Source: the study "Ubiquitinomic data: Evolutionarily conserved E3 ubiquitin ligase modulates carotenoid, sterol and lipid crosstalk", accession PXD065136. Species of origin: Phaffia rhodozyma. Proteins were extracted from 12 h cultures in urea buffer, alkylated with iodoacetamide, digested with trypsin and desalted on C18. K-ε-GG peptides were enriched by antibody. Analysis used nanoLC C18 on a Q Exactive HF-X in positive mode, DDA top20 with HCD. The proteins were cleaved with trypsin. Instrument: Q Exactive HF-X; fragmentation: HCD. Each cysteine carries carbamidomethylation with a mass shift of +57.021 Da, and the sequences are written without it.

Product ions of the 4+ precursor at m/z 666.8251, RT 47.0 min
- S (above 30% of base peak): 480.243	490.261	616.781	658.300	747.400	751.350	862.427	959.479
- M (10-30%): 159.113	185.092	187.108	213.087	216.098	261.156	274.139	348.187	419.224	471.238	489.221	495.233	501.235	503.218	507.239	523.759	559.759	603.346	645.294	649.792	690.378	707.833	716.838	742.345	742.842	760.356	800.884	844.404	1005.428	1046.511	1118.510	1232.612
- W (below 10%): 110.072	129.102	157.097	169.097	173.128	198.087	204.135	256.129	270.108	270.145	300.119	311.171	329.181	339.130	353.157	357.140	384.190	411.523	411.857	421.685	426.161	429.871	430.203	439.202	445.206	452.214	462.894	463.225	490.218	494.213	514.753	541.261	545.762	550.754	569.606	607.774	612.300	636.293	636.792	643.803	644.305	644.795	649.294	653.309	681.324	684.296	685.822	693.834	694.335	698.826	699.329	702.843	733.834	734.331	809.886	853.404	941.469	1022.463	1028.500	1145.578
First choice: TNHHGHTGYINTVSVSPDGSLAASGGK - 0.99
Modified residues: none
Chemical formula: C112H174N36O40
Monoisotopic mass: 2663.2688 Da
Share of listed intensity explained: 79%
Bonds covered: 22 of 26
Protein: G protein beta subunit-like protein (A0A0F7SLI5)
Location: 215-241
Protein's organism: Phaffia rhodozyma
Residues the ladder does not order: T1-N2, G5-H6, T7-G8, G26-K27
Ions assigned:
959.48	y11
751.35	b14-18^2
480.24	y11^2
658.30	b12-18^2
616.78	b11^2
747.40	y9
490.26	y6
862.43	y10
419.22	y5
1046.51	y12
523.76	y12^2
503.22	b9^2
559.76	b10^2
707.83	b13-18^2
348.19	y4
603.35	y7
760.36	b14^2
187.11	y2-17
213.09	int(PD)
716.84	b13^2
274.14	int(SVS)
185.09	int(SP)
800.88	b15-18^2
261.16	y3
471.24	y11-18^2
1118.51	b10
216.10	b2
1232.61	y14
507.24	b14^3
1005.43	b9
690.38	y8
353.16	b3
941.47	y11-18
357.14	int(SPDG)
684.30	b6
270.11	int(PDG)
607.77	b11-18^2
490.22	b4
300.12	int(SPD)
853.40	b16^2
445.21	b12^3
514.75	y12-18^2
157.10	int(SP-28)
550.75	b10-18^2
110.07	imm(H)
198.09	b2-18
256.13	int(SVS-18)
204.14	y2
329.18	int(INT)
541.26	int(PDGSLA)
1028.50	y12-18
494.21	b9-18^2
809.89	b15^2
1145.58	y13
311.17	int(INT-18)
1022.46	b20-18^2
411.86	b11^3+i
411.52	b11^3
129.10	y1-18
421.69	b8^2